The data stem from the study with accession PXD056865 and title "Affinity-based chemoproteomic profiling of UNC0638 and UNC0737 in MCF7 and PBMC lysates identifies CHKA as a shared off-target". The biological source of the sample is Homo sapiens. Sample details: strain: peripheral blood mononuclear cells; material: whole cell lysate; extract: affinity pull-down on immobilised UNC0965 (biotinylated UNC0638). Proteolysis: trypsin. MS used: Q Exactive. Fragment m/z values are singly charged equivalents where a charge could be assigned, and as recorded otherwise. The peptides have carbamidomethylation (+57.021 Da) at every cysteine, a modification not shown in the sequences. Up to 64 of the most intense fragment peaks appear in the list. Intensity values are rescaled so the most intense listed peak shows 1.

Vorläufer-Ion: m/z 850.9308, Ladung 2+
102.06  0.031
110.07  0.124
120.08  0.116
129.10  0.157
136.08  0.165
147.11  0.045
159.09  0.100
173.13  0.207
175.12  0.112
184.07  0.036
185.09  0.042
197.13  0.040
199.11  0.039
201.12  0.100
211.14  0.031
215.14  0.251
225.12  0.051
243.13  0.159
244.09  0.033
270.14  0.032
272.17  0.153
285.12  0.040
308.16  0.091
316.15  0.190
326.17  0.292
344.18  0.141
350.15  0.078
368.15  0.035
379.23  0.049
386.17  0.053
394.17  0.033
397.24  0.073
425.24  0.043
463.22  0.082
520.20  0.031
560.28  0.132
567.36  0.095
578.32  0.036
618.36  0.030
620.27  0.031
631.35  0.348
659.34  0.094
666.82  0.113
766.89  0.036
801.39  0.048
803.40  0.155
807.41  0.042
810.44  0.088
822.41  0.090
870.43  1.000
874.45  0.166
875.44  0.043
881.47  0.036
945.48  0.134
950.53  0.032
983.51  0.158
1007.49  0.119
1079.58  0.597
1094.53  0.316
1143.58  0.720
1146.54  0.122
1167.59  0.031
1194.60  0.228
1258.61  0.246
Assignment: ELTVDPTAAGDVRP(+15.99)IM
Posterior probability: 0.65
Lower-ranked matches: ELTVDPTAAGDVRPIM(+15.99), 0.30
Positional isomers that this scan does not fully resolve.
Protein: Kinesin-like protein KIF2A (KIF2A, O00139); Protein positions: 552-567; Taxon: Homo sapiens; Neutral mass: 1699.847 Da
Annotation (best match):
m/z 102.06: a1
m/z 215.14: a2
m/z 225.12: b2-18
m/z 243.13: b2
m/z 244.09: internal AGD
m/z 270.14: internal PTA
m/z 316.15: internal TVD
m/z 326.17: b3-18
m/z 344.18: b3
m/z 425.24: b4-18
m/z 631.35: y5
m/z 803.40: y7
m/z 874.45: y8
m/z 945.48: y9
m/z 1143.58: y11
m/z 1258.61: y12